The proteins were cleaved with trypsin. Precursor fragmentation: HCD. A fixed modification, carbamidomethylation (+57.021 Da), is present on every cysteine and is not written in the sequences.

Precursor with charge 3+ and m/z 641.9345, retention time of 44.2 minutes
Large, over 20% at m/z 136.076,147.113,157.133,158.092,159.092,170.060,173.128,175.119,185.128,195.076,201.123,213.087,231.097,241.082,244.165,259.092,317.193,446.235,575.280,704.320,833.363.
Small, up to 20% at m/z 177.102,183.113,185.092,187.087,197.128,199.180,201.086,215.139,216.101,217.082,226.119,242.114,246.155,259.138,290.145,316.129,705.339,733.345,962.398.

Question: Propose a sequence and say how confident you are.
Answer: ETTEWEWEEEEEAAR (0.99)

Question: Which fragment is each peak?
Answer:
158.092  y1-NH3
159.092  imm W
175.119  y1
201.086  int(EA)
213.087  b2-H2O
231.097  b2
241.082  int(EE-H2O)
246.155  y2
259.092  int(EE)
316.129  int(EW)
317.193  y3
446.235  y4
575.280  y5
704.320  y6
833.363  y7
962.398  p++

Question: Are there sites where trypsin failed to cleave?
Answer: None were missed.

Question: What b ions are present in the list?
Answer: b2.

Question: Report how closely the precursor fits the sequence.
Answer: Calculated m/z: 641.9342; error: +0.5 ppm.

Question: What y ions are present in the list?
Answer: y1, y2, y3, y4, y5, y6 and y7.